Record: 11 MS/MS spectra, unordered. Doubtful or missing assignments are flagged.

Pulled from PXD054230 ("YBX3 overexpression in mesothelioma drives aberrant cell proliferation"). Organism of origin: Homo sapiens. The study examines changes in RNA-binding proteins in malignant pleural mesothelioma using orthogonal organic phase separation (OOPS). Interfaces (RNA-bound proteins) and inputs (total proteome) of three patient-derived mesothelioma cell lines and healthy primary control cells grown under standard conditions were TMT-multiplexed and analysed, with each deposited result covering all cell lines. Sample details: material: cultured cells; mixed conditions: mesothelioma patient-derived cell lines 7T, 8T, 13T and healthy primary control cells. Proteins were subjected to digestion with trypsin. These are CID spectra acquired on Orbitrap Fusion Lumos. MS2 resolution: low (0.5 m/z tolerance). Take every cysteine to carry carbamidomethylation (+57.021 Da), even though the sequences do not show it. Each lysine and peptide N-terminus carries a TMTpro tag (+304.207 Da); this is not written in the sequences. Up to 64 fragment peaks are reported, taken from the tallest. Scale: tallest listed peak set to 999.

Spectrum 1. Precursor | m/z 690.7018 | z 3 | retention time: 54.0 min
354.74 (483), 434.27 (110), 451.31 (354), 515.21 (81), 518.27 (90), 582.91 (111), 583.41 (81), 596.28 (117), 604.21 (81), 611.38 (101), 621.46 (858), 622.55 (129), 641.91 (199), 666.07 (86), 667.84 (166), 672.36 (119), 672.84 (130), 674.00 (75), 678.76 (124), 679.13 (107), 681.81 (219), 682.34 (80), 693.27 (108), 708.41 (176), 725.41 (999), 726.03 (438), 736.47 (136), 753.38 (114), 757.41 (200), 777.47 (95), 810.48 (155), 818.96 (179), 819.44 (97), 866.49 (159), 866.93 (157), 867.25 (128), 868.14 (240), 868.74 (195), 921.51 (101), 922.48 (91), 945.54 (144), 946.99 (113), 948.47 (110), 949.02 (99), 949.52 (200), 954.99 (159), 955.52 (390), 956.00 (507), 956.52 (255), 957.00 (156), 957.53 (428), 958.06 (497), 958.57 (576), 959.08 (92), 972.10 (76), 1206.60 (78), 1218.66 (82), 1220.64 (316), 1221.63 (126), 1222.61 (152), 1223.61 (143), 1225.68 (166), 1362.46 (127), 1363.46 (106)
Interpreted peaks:
m/z 451.31: y1 +K
m/z 621.46: y3 +GL
m/z 736.47: y4 +D
m/z 582.91: y8²⁺
m/z 818.96: y13²⁺
m/z 434.27: b1 +E
m/z 693.27: b4 +SGN[Deamidated]
m/z 667.84: b10²⁺
m/z 725.41: b11²⁺ +D
m/z 518.27: b7²⁺ or y7²⁺
m/z 622.55: y3 13C
Best hit: ESGN[Deamidated]GRELGEDGLK (high)
Elemental formula: C74[13C]14H146N20[15N]4O32
Calculated monoisotopic mass: 2069.0886 Da
Source protein: Aldehyde dehydrogenase X, mitochondrial (ALDH1B1, P30837)
Position in protein: 487-500

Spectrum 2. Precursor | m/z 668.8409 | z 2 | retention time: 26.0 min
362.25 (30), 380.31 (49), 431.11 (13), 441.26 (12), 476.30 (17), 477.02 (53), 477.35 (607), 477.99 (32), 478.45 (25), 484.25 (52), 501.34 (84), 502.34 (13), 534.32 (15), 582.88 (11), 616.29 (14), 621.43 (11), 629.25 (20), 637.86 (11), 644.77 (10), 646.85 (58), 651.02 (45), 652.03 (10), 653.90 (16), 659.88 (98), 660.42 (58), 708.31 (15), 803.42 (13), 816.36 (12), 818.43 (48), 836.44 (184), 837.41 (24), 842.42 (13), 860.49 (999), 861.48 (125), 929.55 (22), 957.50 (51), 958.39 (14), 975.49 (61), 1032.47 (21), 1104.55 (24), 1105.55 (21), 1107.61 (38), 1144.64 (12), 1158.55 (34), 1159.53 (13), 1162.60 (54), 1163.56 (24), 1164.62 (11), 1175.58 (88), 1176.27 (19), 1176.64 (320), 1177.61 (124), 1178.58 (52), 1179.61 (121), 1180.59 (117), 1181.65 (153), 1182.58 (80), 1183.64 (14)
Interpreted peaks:
m/z 501.34: y5
m/z 629.25: y6 +Q
m/z 860.49: y9 +GSS
m/z 975.49: y10 +N[Deamidated]
m/z 362.25: b1 +G
m/z 477.35: b2 +N[Deamidated]
m/z 836.44: b6
m/z 1162.60: b10
m/z 484.25: y5-NH3
m/z 957.50: y10-H2O
m/z 818.43: b6-H2O
m/z 659.88: precursor-H2O²⁺
m/z 502.34: y5 13C
m/z 837.41: b6 13C
m/z 861.48: y9 13C
m/z 1163.56: b10 13C
Best hit: GN[Deamidated]GSSQPGTAR (very high)
Elemental formula: C47[13C]7H90N16[15N]2O21
Calculated monoisotopic mass: 1335.6703 Da
Source protein: Ras-related protein Rab-21 (RAB21, Q9UL25)
Position in protein: 192-202

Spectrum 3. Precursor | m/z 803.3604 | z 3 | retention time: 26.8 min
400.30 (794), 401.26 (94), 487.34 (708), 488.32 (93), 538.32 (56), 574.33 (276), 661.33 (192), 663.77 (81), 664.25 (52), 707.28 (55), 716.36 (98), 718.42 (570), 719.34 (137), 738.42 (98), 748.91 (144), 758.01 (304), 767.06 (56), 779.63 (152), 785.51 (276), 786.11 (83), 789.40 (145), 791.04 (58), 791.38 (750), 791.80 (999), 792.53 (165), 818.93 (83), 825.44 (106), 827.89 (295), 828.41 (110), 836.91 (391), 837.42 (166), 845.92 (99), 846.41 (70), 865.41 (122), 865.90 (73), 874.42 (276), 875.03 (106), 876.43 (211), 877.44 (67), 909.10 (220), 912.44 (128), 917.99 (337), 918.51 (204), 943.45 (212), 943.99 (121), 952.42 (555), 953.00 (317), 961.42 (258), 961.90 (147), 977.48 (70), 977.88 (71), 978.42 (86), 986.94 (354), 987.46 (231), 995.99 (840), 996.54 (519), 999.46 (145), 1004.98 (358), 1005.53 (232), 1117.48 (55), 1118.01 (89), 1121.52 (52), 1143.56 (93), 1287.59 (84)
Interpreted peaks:
m/z 400.30: y4
m/z 487.34: y5 +S
m/z 574.33: y6 +S
m/z 661.33: y7 +S
m/z 718.42: y8 +G
m/z 789.40: y9 +A
m/z 876.43: y10 +S
m/z 977.48: y11 +T
m/z 1121.52: y13 +GS
m/z 748.91: y18²⁺
m/z 738.42: b5
m/z 825.44: b6 +S
m/z 912.44: b7 +S
m/z 999.46: b8 +S
m/z 1143.56: b10 +GS
m/z 1287.59: b12 +GS
m/z 716.36: b14²⁺ +GS
m/z 767.06: b15²⁺ +T
m/z 845.92: b17²⁺ +SA
m/z 874.42: b18²⁺ +G
m/z 917.99: b19²⁺ +S
m/z 961.42: b20²⁺ +S
m/z 1004.98: b21²⁺ +S
m/z 1117.48: b24²⁺ +PGA
m/z 707.28: b14-H2O²⁺
m/z 758.01: b15-H2O²⁺
m/z 836.91: b17-H2O²⁺
m/z 865.41: b18-H2O²⁺
m/z 909.10: b19-H2O²⁺
m/z 952.42: b20-H2O²⁺
m/z 995.99: b21-H2O²⁺
m/z 401.26: y4 13C
m/z 488.32: y5 13C
m/z 719.34: y8 13C
m/z 877.44: y10 13C
Best hit: SSGN[Deamidated]SSSSGSGSGSTSAGSSSPGAR (high)
Elemental formula: C84[13C]7H151N29[15N]2O45
Calculated monoisotopic mass: 2407.0656 Da
Source protein: Aspartyl/asparaginyl beta-hydroxylase (ASPH, Q12797)
Position in protein: 9-33

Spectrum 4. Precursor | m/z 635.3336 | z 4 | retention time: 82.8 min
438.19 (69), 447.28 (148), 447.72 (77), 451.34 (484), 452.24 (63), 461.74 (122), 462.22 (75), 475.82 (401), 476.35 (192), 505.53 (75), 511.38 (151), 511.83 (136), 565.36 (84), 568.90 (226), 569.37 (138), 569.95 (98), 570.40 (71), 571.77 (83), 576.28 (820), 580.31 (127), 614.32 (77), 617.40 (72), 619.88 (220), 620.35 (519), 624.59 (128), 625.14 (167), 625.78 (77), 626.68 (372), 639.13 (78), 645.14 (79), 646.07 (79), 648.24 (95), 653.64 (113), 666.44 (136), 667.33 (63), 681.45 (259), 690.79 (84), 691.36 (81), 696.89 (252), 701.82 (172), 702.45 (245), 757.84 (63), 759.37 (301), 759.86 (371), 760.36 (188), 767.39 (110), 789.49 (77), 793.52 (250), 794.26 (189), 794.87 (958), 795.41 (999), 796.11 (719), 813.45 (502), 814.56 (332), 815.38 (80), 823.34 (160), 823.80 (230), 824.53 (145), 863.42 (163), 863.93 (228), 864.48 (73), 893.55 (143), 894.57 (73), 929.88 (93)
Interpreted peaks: no ion series assigned
Best hit: none found

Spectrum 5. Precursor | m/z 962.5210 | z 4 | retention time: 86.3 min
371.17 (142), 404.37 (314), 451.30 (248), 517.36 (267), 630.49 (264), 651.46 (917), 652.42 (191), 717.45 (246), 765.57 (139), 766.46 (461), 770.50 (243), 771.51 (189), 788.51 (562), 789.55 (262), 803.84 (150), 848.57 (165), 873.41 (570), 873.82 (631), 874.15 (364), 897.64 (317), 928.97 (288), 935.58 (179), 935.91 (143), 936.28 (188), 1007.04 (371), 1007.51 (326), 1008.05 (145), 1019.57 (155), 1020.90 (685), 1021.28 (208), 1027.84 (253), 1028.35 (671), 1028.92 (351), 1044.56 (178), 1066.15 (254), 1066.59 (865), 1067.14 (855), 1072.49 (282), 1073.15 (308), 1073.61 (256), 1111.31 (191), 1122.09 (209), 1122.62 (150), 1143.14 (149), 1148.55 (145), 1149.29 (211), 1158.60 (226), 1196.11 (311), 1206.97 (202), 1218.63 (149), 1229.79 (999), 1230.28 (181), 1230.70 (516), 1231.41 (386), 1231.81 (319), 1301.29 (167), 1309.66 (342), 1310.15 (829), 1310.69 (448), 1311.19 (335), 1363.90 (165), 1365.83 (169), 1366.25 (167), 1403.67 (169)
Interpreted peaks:
m/z 451.30: y1 +K
m/z 651.46: y3 +SL
m/z 766.46: y4 +N[Deamidated]
m/z 1044.56: y6 +YD
m/z 928.97: y10²⁺
m/z 1007.04: y12²⁺ +GV
m/z 1072.49: y13²⁺ +M
m/z 1196.11: y15²⁺ +FV
m/z 1310.15: y17²⁺ +PM
m/z 873.82: y17³⁺
m/z 1020.90: y22³⁺
m/z 404.37: b1 +V
m/z 517.36: b2 +I
m/z 630.49: b3 +I
m/z 717.45: b4 +S
m/z 788.51: b5 +A
m/z 1158.60: b9
m/z 1229.79: b10 +A
m/z 1066.59: b24³⁺
m/z 770.50: b5-H2O
m/z 935.58: y19³⁺ or b21³⁺
m/z 652.42: y3 13C
m/z 789.55: b5 13C
Best hit: VIISAPSADAPMFVMGVNHEKYDN[Deamidated]SLK (high)
Elemental formula: C154[13C]21H279N35[15N]6O50S2
Calculated monoisotopic mass: 3846.0518 Da
Source protein: Glyceraldehyde-3-phosphate dehydrogenase (GAPDH, P04406)
Position in protein: 119-145

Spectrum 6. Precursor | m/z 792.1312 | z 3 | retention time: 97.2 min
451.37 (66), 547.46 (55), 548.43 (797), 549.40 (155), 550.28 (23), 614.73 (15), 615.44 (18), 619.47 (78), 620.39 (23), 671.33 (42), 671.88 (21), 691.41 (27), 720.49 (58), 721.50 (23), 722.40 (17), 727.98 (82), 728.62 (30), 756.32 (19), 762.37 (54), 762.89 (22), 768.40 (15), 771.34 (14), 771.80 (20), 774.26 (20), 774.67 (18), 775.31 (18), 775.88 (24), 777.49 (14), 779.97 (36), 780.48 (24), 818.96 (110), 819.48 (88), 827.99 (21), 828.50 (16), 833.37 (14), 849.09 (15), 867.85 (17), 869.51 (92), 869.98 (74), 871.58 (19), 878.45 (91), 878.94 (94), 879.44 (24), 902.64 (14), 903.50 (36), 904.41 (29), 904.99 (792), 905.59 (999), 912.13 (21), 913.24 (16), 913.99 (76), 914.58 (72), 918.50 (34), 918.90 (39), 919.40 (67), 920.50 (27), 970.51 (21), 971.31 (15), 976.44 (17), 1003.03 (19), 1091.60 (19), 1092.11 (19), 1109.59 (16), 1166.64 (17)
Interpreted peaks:
m/z 451.37: y1 +K
m/z 548.43: y2 +P
m/z 619.47: y3 +A
m/z 720.49: y4 +T
m/z 547.46: b3 +GNA
m/z 903.50: b7
m/z 827.99: b14²⁺
m/z 878.94: b15²⁺ +T
m/z 818.96: b14-H2O²⁺
m/z 869.51: b15-H2O²⁺
m/z 904.99: b16-H2O²⁺
m/z 549.40: y2 13C
m/z 620.39: y3 13C
m/z 721.50: y4 13C
Best hit: GNAGGIQ[Deamidated]PDLLISLTAPK (low); else GN[Deamidated]AGGIQPDLLISLTAPK (very low)

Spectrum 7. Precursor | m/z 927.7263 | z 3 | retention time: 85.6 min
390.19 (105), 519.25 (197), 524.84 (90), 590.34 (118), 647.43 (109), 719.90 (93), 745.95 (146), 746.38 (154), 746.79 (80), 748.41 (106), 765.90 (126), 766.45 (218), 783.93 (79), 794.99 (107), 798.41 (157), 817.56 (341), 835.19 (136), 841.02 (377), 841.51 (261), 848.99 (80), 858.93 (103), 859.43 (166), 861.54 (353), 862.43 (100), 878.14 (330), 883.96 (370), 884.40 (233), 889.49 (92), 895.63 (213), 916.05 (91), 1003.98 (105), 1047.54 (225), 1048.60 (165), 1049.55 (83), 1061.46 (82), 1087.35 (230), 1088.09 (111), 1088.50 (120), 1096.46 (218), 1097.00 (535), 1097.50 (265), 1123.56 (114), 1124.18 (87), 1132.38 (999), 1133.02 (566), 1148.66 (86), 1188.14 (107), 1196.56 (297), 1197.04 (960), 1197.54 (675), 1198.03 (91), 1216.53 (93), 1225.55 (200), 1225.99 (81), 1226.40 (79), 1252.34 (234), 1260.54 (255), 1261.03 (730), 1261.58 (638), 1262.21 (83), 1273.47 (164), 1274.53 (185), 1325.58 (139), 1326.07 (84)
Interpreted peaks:
m/z 390.19: y4
m/z 519.25: y5 +E
m/z 590.34: y6 +A
m/z 798.41: y8 +D[Cation:Na]A
m/z 1087.35: y10 +EC
m/z 1273.47: y12 +GE
m/z 647.43: b3 +DNL
m/z 748.41: b4 +T
m/z 861.54: b5 +L
m/z 1047.54: b6 +W
m/z 1148.66: b7 +T
m/z 1096.46: b17²⁺
m/z 1132.38: b18²⁺ +A
m/z 1196.56: b19²⁺ +E
m/z 1261.03: b21²⁺ +GA
m/z 745.95: b11-H2O²⁺
m/z 862.43: b5 13C
m/z 1048.60: b6 13C
Best hit: DNLTLWTSDSAGEECDAAEGAEN with a sodium ion in place of a proton (+21.982 Da) (unlocalised) (low)

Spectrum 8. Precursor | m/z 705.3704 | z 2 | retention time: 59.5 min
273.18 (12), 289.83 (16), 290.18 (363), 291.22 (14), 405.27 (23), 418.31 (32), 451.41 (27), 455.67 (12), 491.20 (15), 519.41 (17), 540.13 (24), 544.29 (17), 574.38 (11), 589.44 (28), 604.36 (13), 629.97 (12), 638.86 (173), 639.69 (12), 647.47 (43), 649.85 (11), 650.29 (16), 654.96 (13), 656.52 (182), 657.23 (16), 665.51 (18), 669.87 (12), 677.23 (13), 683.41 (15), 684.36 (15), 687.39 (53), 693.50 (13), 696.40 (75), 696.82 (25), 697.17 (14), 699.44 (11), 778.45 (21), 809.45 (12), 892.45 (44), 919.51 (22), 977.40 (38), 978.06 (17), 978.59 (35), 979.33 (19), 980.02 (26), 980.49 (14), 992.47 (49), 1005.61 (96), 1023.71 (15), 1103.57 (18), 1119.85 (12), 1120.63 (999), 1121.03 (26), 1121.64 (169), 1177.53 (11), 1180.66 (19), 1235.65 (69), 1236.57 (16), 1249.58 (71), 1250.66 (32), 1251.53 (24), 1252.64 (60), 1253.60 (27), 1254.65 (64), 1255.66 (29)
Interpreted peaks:
m/z 290.18: y2 +DR
m/z 405.27: y3 +N[Deamidated]
m/z 992.47: y8
m/z 418.31: b1 +L
m/z 778.45: b4 +TMQ
m/z 892.45: b5 +N
m/z 1005.61: b6 +L
m/z 1120.63: b7 +N[Deamidated]
m/z 1235.65: b8 +D
m/z 696.40: precursor-H2O²⁺
m/z 1236.57: b8 13C
Best hit: LTMQNLN[Deamidated]DR (high); else ITMQNLN[Deamidated]DR (very low)
Elemental formula: C52[13C]7H101N15[15N]2O20S
Calculated monoisotopic mass: 1408.7305 Da

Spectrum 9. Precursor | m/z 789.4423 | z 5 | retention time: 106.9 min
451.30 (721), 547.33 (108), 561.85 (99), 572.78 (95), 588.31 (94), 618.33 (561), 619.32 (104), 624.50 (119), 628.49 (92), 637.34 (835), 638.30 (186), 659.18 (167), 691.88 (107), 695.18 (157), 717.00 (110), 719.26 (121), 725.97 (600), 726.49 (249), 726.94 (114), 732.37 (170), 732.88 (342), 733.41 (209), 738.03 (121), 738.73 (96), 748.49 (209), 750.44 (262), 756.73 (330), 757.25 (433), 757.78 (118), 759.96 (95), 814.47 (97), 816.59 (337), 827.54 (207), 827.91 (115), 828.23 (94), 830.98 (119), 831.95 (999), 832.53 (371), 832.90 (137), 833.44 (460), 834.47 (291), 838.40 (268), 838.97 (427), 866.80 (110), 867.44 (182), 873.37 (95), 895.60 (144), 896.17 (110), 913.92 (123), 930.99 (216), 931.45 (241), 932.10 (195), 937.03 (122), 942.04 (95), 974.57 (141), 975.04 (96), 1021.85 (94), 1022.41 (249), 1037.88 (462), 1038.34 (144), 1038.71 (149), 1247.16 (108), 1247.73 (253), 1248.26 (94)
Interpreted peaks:
m/z 451.30: y1 +K
m/z 637.34: y3 +N[Deamidated]A
m/z 750.44: y4 +I
m/z 725.97: y10²⁺
m/z 942.04: y11²⁺ +K
m/z 756.73: y16³⁺
m/z 1037.88: y24³⁺
m/z 547.33: b2 +EL
m/z 618.33: b3 +A
m/z 833.44: b5 +SQ
m/z 867.44: b14²⁺
m/z 931.45: b16²⁺ +GA
m/z 974.57: b17²⁺ +S
m/z 1247.16: b19²⁺ +LK
m/z 733.41: y4-NH3
m/z 895.60: b15²⁺ or y20³⁺
m/z 638.30: y3 13C
m/z 834.47: b5 13C
Best hit: ELASQPDVDGFLVGGASLKPEFVDIIN[Deamidated]AK (high)
Elemental formula: C161[13C]21H291N35[15N]6O54
Calculated monoisotopic mass: 3942.1812 Da
Source protein: Triosephosphate isomerase (TPI1, P60174)
Position in protein: 220-248

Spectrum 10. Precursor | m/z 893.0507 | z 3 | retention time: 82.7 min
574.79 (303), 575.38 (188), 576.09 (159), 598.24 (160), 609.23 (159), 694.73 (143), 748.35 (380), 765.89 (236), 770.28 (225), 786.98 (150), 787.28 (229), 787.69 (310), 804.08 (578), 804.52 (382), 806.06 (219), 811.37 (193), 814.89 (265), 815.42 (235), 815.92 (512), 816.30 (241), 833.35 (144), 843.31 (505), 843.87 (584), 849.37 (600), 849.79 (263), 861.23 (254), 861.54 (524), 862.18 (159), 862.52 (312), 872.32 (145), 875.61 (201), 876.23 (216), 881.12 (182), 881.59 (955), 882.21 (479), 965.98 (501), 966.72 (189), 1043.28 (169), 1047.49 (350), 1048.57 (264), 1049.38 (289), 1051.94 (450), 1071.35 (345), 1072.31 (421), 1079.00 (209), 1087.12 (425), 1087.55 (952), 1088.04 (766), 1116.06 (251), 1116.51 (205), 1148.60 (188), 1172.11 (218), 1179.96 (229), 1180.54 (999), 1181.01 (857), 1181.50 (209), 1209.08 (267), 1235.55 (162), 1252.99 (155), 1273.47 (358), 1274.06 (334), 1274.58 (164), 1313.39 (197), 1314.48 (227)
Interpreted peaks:
m/z 576.09: y6
m/z 1071.35: y11
m/z 1313.39: y13 +NQ
m/z 861.54: b5
m/z 1047.49: b6 +W
m/z 1148.60: b7 +T
m/z 1235.55: b8 +S
m/z 804.08: b11²⁺ +ENQ
m/z 1051.94: b16²⁺
m/z 1087.12: b17²⁺ +A
m/z 1179.96: b19²⁺ +GE
m/z 1273.47: b21²⁺ +GE
m/z 748.35: y8 or b4
m/z 1048.57: b6 13C
Best hit: DNLTLWTSENQGDEGDAGEGEN with a sodium ion in place of a proton (+21.982 Da); the site is not settled (low)

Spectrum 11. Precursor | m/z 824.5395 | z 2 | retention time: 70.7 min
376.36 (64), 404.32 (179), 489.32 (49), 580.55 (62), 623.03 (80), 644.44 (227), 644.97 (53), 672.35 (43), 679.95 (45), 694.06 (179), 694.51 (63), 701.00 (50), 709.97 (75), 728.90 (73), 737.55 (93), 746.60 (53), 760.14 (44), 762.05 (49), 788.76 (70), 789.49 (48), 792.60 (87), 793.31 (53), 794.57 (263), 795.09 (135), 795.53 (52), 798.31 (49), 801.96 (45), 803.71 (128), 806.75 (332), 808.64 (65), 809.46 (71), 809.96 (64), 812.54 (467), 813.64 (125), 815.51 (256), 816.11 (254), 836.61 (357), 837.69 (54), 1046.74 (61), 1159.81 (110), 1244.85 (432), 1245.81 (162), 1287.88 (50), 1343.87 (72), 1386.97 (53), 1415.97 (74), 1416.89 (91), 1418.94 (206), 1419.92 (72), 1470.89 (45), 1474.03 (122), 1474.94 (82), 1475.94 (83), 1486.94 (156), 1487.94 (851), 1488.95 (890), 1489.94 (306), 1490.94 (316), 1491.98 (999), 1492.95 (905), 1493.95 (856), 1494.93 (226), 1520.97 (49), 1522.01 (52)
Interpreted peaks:
m/z 489.32: y4
m/z 812.54: y7 +PLL
m/z 1244.85: y8 +K
m/z 623.03: y8²⁺
m/z 404.32: b1 +V
m/z 836.61: b2 +K
m/z 1046.74: b4 +PL
m/z 1159.81: b5 +L
m/z 1287.88: b6 +Q
m/z 644.44: b6²⁺
m/z 1386.97: b7 +V
m/z 694.06: b7²⁺
m/z 1474.03: b8 +S
m/z 737.55: b8²⁺
m/z 794.57: y7-H2O
m/z 376.36: a1
m/z 808.64: a2
m/z 815.51: precursor-H2O²⁺
m/z 813.64: y7 13C
m/z 837.69: b2 13C
m/z 1245.81: y8 13C
m/z 1474.94: b8 13C
Best hit: VKPLLQVSR (very high)
Elemental formula: C63[13C]14H136N16[15N]4O18
Calculated monoisotopic mass: 1647.0693 Da
Source protein: Myosin-9 (MYH9, P35579)
Position in protein: 834-842